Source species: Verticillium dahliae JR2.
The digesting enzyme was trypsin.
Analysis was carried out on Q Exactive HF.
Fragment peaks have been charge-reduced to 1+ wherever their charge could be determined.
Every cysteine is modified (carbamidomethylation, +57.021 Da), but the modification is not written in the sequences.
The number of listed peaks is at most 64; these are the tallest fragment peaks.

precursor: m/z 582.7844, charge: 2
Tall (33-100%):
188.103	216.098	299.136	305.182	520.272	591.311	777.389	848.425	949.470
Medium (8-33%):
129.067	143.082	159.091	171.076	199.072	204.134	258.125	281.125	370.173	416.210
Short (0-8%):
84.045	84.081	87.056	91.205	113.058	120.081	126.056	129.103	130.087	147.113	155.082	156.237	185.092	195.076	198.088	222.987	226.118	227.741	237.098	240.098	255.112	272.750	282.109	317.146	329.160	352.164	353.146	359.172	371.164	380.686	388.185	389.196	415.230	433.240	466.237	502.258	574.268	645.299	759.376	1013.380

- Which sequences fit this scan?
  NTTAWASQTGK
Match confidence: 99%

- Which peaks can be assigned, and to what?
  * 777.389 = y7
* 591.311 = y6
* 848.425 = y8
* 216.098 = b2
* 949.470 = y9
* 520.272 = y5
* 188.103 = a2
* 299.136 = b3-H2O
* 305.182 = y3
* 159.091 = imm(W)
* 204.134 = y2
* 370.173 = b4-H2O
* 258.125 = internal AW
* 199.072 = b2-NH3
* 416.210 = y4-NH3
* 433.240 = y4
* 359.172 = internal TAW
* 147.113 = y1
* 198.088 = b2-H2O
* 130.087 = y1-NH3
* 129.103 = y1-H2O
* 84.081 = imm(K-NH3)
* 317.146 = b3
* 380.686 = y7-NH3++
* 87.056 = a1
* 389.196 = y7++
* 466.237 = y9-H2O++
* 388.185 = b4
* 645.299 = b6
* 415.230 = y4-H2O
* 329.160 = internal AWA
* 84.045 = imm(Q-NH3)
* 502.258 = y5-H2O
* 759.376 = y7-H2O
* 574.268 = b5